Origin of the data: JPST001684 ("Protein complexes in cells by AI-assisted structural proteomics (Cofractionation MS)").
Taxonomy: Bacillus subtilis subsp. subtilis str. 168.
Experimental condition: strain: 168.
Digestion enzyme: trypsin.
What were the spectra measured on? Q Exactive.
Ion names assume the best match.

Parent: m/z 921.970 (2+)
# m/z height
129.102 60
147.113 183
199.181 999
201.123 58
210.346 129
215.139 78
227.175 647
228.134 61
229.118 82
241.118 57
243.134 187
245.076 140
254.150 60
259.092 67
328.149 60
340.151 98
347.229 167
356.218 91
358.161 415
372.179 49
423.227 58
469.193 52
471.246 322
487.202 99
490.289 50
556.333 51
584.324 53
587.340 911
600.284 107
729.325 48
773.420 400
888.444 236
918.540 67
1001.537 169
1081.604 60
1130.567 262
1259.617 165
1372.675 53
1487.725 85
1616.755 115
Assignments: y(1) = 147.113, y(3) = 347.229, y(4) = 490.289, y(5) = 587.340, y(6) = 773.420, y(7) = 888.444, y(8) = 1001.537, y(9) = 1130.567, y(10) = 1259.617, y(12) = 1487.725, y(13) = 1616.755, b(2) = 227.175, b(3) = 356.218, b(4) = 471.246, b(5) = 584.324, y(1)-18 = 129.102, a(2) = 199.181, a(5) = 556.333, int SI = 201.123, int LE-28 = 215.139, int DL = 229.118, int PE(me) = 241.118, int LE = 243.134, int ED = 245.076, int EE = 259.092, int PE(me)S = 328.149, int LED-18 = 340.151, int LED = 358.161, int LEE = 372.179, int EDLE = 487.202
Best hit: LLEDLEELDWPE(me)SIK - 90%
Formula: C84H131N17O29
Intensity explained: 90%
Source protein: Leucine--tRNA ligase (leuS, P36430)
Protein positions: 201-215